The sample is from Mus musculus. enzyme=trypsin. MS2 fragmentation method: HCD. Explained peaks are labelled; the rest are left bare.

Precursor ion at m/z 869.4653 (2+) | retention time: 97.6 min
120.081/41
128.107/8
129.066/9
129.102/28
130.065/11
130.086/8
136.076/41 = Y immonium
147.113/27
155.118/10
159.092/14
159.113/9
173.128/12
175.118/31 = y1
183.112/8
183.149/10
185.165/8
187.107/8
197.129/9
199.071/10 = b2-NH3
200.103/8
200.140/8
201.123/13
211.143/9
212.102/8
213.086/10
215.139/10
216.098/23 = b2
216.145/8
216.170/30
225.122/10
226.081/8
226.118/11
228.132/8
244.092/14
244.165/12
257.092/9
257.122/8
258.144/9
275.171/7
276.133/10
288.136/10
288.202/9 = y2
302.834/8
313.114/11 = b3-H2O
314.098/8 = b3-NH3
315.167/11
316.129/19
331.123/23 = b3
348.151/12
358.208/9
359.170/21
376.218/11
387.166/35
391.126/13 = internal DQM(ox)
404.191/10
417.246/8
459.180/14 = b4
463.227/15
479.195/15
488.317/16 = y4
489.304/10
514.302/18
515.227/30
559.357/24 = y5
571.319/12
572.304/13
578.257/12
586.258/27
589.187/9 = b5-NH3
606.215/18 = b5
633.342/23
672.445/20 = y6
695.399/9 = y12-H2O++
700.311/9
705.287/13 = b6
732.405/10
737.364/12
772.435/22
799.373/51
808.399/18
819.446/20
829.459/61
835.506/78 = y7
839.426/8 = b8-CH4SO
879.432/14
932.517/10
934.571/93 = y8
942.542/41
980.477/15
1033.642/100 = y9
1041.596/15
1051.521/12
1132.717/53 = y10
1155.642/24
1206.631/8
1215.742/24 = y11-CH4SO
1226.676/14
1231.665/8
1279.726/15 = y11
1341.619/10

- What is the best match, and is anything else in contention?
  TNDQM(ox)VVVYLASLIR - 99%